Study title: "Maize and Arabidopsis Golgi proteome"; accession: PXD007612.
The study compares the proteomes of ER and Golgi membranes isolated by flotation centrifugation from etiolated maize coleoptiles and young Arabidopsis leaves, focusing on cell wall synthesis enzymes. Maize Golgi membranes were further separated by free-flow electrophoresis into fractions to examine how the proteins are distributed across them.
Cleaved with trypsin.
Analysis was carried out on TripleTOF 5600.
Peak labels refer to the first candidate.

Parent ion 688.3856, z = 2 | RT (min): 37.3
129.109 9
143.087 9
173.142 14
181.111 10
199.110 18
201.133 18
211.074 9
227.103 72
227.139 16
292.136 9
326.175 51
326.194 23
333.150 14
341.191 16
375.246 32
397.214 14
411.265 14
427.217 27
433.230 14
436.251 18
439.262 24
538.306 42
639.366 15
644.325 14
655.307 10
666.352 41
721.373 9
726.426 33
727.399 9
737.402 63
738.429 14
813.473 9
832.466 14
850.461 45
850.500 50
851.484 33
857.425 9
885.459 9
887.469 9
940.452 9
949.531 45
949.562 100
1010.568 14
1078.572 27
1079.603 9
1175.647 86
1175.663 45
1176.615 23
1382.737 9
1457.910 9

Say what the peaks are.
326.175 = int(PEV) | 375.246 = y3 | 427.217 = b4 | 439.262 = int(PEVI) | 538.306 = y4 | 639.366 = b6 | 666.352 = y5 | 737.402 = y6 | 832.466 = y7-H2O | 850.461 = y7 | 949.562 = y8 | 1078.572 = y9 | 1175.647 = y10

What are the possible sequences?
1) VTPEVIAQYTVR (prob. 0.99)

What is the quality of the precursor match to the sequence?
Compared with the calculated m/z (688.3826), the error amounts to +4.3 ppm.